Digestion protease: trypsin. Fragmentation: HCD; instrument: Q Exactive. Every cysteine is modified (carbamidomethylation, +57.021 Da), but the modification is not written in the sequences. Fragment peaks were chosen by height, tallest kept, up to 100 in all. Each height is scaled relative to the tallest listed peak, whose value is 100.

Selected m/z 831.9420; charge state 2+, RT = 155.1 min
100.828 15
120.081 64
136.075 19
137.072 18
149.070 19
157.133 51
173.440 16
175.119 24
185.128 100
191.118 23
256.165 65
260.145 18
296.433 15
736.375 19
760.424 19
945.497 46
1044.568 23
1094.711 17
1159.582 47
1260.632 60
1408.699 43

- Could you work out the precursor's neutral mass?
  Mass (neutral) 1661.869 Da, computed as (m/z − 1.00728) × 2.

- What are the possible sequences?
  {"IAAFTDVNATEILER": 0.99}

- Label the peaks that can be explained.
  {"175.119": "y1 +R", "760.424": "y6", "945.497": "y8 +NA", "1044.568": "y9 +V", "1159.582": "y10 +D", "1260.632": "y11 +T", "185.128": "b2 +IA", "256.165": "b3 +A", "157.133": "a2", "120.081": "F immonium"}

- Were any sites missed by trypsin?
  No.

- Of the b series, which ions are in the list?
  b2 and b3.